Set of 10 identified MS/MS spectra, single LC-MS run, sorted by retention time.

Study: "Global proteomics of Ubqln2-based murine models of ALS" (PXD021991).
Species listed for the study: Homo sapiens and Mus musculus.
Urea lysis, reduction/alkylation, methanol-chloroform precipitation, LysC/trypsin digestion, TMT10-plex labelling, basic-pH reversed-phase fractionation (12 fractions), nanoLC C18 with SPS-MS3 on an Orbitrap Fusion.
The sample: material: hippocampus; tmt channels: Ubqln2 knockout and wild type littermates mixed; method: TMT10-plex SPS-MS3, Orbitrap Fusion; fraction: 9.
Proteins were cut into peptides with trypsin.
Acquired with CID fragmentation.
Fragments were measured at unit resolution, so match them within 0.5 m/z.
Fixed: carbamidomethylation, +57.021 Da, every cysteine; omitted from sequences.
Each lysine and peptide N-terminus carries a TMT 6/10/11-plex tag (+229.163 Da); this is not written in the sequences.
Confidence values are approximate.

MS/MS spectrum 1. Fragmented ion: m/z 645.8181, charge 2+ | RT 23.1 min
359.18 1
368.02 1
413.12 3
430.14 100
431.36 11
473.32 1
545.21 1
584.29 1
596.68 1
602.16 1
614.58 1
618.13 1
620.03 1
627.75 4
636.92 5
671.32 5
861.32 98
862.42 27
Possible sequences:
  EWNSDPGTR - probable
Mass error: +1.0 ppm
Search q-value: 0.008
Order taken from the database: W2-D5, P6-R9
Annotation: 430.14 is y4, 359.18 is b1, 861.32 is b5, 413.12 is y4-17, 636.92 is p-18(2+), 862.42 is b5+i

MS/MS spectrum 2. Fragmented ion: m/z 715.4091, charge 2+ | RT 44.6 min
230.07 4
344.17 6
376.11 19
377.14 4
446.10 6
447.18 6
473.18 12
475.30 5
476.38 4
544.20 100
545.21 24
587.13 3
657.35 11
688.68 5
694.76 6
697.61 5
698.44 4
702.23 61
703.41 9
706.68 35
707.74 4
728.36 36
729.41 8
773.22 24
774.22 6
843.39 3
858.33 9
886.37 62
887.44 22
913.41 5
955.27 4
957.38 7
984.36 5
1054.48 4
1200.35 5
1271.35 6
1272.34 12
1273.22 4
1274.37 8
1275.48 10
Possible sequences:
  NENDAIPAK - secure
Mass error: +4.1 ppm
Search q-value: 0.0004
Order taken from the database: none
Annotation: 376.11 is y1, 447.18 is y2, 544.20 is y3, 657.35 is y4, 728.36 is y5, 843.39 is y6, 957.38 is y7, 344.17 is b1, 473.18 is b2, 587.13 is b3, 702.23 is b4, 773.22 is b5, 886.37 is b6, 1054.48 is b8, 858.33 is a6, 706.68 is p-18(2+), 377.14 is y1+i, 545.21 is y3+i, 703.41 is b4+i, 729.41 is y5+i, 774.22 is b5+i, 887.44 is b6+i

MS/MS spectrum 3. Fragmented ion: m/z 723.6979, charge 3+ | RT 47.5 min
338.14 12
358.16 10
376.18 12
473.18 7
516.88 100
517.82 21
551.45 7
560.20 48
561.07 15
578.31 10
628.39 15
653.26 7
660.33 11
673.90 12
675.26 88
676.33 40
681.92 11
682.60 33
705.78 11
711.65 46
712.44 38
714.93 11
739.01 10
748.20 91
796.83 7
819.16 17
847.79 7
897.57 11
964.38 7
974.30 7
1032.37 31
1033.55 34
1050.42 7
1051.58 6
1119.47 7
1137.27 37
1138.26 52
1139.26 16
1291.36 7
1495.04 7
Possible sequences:
  SENSSTQSSPEMPTTK - probable
Mass error: +2.1 ppm
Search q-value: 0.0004
Order taken from the database: S1-S8, P10-E11
Annotation: 376.18 is y1, 578.31 is y3, 675.26 is y4, 338.14 is y4(2+), 1032.37 is y7, 1119.47 is y8, 1050.42 is b8, 1137.27 is b9, 682.60 is b11(2+), 748.20 is b12(2+), 897.57 is b15(2+), 358.16 is y1-18, 739.01 is b12-18(2+), 516.88 is y7(2+) or b8-18(2+), 560.20 is b3 or y8(2+), 676.33 is y4+i

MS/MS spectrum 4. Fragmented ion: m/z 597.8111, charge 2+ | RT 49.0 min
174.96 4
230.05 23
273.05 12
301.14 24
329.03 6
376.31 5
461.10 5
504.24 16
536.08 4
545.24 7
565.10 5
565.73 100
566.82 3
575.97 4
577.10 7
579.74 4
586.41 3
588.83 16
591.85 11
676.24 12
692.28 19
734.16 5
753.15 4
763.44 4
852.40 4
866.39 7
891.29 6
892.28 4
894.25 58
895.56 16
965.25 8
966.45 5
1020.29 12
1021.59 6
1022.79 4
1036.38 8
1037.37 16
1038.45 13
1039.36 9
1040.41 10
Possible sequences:
  APFMSQER - secure
Mass error: +0.9 ppm
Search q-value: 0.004
Order taken from the database: P2-F3, S5-Q6
Annotation: 174.96 is y1, 894.25 is y7, 301.14 is b1, 545.24 is b3, 676.24 is b4, 891.29 is b6, 1020.29 is b7, 273.05 is a1, 588.83 is p-18(2+)

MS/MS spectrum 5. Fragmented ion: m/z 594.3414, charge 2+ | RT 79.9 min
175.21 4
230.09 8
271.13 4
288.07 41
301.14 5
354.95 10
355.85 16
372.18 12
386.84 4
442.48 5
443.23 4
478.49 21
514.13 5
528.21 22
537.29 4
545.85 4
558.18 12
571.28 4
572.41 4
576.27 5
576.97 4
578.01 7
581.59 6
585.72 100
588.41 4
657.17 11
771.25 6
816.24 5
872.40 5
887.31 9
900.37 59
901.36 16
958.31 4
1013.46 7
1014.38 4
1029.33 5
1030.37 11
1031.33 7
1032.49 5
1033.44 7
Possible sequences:
  AAWVNEIR - secure
Mass error: +1.8 ppm
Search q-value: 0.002
Order taken from the database: none
Annotation: 288.07 is y2, 816.24 is y6, 887.31 is y7, 301.14 is b1, 372.18 is b2, 558.18 is b3, 657.17 is b4, 771.25 is b5, 900.37 is b6, 1013.46 is b7, 271.13 is y2-17, 514.13 is y4-17, 872.40 is a6, 901.36 is b6+i, 1014.38 is b7+i

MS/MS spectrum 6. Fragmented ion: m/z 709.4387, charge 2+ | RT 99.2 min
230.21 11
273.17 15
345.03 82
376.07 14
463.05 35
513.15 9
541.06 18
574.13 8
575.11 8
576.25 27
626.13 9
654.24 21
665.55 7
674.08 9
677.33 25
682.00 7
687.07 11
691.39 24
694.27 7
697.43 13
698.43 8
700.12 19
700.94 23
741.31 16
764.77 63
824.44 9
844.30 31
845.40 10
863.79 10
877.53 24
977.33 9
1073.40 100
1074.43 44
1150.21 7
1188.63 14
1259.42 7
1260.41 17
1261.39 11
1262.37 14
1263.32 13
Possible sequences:
  DPVLSTISK - secure
Mass error: +2.4 ppm
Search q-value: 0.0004
Order taken from the database: P2-V3
Annotation: 376.07 is y1, 463.05 is y2, 576.25 is y3, 677.33 is y4, 764.77 is y5, 877.53 is y6, 1073.40 is y8, 345.03 is b1, 541.06 is b3, 654.24 is b4, 741.31 is b5, 824.44 is b6-18, 513.15 is a3, 700.12 is p-18(2+), 1074.43 is y8+i

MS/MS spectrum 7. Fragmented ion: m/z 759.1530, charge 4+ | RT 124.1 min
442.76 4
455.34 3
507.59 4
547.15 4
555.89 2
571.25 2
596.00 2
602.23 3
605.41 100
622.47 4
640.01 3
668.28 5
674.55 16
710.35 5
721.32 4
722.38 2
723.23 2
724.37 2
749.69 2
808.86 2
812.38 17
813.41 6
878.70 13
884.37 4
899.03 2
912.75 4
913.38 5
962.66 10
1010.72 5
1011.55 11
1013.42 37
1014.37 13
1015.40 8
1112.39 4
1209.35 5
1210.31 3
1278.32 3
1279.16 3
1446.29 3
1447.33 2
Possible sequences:
  EPPPAYEPPAPAPAPLPPPSAPSVQSSR - probable
Mass error: +0.6 ppm
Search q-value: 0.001
Order taken from the database: E1-A5, P9-A10, P11-A14, P15-L16, P18-R28
Annotation: 1112.39 is y11, 605.41 is y12(2+), 710.35 is y14(2+), 878.70 is y18(2+), 962.66 is y20(2+), 721.32 is b5, 884.37 is b6, 1013.42 is b7, 722.38 is b5+i, 1014.37 is b7+i

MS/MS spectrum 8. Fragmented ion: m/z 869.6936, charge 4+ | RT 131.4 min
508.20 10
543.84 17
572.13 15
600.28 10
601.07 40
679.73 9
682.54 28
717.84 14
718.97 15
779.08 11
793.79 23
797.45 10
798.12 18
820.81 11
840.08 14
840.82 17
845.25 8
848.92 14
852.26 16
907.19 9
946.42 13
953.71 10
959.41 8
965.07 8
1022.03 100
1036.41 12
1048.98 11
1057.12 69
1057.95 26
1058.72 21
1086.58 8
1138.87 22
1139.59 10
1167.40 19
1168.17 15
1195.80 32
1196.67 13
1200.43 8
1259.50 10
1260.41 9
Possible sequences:
  VGDSPCIGAGGYADNNLGAVSTTGHGESILK - probable
Mass error: -0.1 ppm
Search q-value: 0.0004
Order taken from the database: V1-C6, G8-A9, D14-N15, N16-L17, G18-K31
Annotation: 907.19 is y16(2+), 1022.03 is y18(2+), 1057.12 is y19(2+), 1138.87 is y20(2+), 1167.40 is y21(2+), 1195.80 is y22(2+), 1259.50 is y24(2+), 845.25 is b6, 1086.58 is b9, 1200.43 is b11, 601.07 is b11(2+), 946.42 is b17(2+)

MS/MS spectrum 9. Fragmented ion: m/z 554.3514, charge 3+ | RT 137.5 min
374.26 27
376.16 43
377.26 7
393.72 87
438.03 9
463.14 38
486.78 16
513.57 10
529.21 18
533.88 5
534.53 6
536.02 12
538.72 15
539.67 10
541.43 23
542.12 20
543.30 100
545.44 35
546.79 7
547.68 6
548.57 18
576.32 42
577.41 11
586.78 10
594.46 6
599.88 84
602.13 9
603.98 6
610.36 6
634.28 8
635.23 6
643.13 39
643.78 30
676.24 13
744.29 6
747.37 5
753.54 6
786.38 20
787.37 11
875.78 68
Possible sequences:
  IAVYAQPIISK - secure
Mass error: -0.3 ppm
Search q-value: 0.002
Order taken from the database: I1-Y4
Annotation: 376.16 is y1, 463.14 is y2, 576.32 is y3, 786.38 is y5, 393.72 is y5(2+), 676.24 is b4, 747.37 is b5, 374.26 is b5(2+), 438.03 is b6(2+), 486.78 is b7(2+), 543.30 is b8(2+), 599.88 is b9(2+), 643.13 is b10(2+), 634.28 is b10-18(2+), 548.57 is p-18(3+), 377.26 is y1+i, 577.41 is y3+i, 787.37 is y5+i

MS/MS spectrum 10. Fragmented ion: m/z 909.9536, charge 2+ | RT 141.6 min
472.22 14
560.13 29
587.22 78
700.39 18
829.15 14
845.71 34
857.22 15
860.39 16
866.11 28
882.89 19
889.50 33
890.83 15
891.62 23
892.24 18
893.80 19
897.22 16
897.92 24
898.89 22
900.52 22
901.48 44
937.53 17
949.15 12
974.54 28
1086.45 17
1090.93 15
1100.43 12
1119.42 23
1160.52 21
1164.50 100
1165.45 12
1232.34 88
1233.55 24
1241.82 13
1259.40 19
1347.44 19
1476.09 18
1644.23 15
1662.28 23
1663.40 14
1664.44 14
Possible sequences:
  LEDLCNWVGQAER - secure
Mass error: -0.4 ppm
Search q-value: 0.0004
Order taken from the database: L1-E2, G9-R13
Annotation: 560.13 is y5, 845.71 is y7, 1119.42 is y9, 1232.34 is y10, 1347.44 is y11, 472.22 is b2, 587.22 is b3, 700.39 is b4, 860.39 is b5, 974.54 is b6, 1160.52 is b7, 1259.40 is b8